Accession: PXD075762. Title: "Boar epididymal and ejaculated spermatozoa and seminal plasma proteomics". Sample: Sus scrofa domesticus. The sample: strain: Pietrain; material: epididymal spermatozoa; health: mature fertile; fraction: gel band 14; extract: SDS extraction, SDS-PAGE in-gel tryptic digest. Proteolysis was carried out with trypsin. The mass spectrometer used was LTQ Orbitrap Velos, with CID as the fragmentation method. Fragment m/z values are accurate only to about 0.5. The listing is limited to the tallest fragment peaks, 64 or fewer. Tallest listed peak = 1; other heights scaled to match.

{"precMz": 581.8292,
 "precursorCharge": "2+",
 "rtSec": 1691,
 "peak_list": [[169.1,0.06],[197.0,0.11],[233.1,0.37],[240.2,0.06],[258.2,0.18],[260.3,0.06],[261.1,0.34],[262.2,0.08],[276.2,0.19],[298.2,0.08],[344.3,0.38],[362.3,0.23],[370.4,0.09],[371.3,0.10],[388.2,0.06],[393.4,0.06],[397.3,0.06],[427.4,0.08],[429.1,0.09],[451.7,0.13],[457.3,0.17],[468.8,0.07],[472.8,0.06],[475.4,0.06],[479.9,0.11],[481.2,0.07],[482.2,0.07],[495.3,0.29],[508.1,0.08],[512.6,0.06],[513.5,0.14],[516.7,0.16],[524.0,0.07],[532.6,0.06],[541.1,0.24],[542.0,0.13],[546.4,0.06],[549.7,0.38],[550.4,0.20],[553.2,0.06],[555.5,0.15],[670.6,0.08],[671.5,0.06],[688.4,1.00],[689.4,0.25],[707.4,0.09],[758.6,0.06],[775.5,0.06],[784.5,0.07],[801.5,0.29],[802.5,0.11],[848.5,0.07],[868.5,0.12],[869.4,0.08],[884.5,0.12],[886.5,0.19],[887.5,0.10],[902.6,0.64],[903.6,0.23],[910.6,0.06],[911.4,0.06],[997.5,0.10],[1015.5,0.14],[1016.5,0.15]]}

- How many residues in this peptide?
  10 residues long.

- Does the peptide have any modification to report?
  Yes. To report: oxidation on M1.

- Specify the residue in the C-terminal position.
  Lysine, written K.

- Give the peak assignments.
  y2 +IK (260.3); y3 +Q (388.2); y6 +DGK (688.4); y7 +I (801.5); y8 +T (902.6); y8^2+ (451.7); y9 +I (1015.5); b2 +M[Oxidation]I (261.1); b3 +T (362.3); b4 +I (475.4); b7 +DGK (775.5); b9 +QI (1016.5); y3-H2O (370.4); y3-NH3 (371.3); y7-NH3 (784.5); y8-H2O (884.5); b3-H2O (344.3); b4-H2O (457.3); b8-NH3 (886.5); a2 (233.1); y6 isotope (689.4); y7 isotope (802.5); b8-NH3 isotope (887.5)

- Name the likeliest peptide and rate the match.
  #1 M[Oxidation]ITIDGKQIK	0.99